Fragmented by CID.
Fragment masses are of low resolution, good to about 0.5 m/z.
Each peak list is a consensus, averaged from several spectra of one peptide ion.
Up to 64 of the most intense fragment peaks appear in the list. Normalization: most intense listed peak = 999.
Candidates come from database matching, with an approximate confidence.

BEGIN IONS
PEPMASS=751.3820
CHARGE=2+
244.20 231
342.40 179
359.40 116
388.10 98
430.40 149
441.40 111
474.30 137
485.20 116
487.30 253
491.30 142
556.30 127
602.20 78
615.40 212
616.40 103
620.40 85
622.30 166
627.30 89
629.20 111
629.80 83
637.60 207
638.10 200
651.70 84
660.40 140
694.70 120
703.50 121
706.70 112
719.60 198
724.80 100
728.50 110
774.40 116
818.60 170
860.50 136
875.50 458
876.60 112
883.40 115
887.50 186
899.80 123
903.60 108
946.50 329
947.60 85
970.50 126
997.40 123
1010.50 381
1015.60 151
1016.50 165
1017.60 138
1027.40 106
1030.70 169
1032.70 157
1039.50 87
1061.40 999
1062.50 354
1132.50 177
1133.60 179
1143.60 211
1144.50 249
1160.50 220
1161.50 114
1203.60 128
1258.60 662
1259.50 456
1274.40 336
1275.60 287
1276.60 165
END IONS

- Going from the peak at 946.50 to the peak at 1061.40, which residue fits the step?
  Observed 114.90, residue mass 115.03, matched to aspartate (D).

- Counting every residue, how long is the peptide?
  Its length is 14 residues.

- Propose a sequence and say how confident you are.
  LDLVDAM[Oxidation]IQGADPK - 99%

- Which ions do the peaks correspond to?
  244.20 y2 +PK; 430.40 y4 +AD; 487.30 y5 +G; 615.40 y6 +Q; 728.50 y7 +I; 875.50 y8 +M[Oxidation]; 946.50 y9 +A; 1061.40 y10 +D; 1160.50 y11 +V; 637.60 y12^2+ +L; 441.40 b4; 556.30 b5 +D; 627.30 b6 +A; 774.40 b7 +M[Oxidation]; 887.50 b8 +I; 1015.60 b9 +Q; 1143.60 b11 +GA; 1258.60 b12 +D; 616.40 y6 13C; 876.60 y8 13C; 947.60 y9 13C; 1062.50 y10 13C; 1161.50 y11 13C; 1259.50 b12 13C

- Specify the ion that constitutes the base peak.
  The peak at m/z 1061.40 is assigned to y10, which represents the last 10 residues (DAMIQGADPK), charge 1+.

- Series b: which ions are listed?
  b4, b5, b6, b7, b8, b9, b11 and b12.

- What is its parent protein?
  Dihydroxy-acid dehydratase (ilvD, P05791), residues 162 to 175.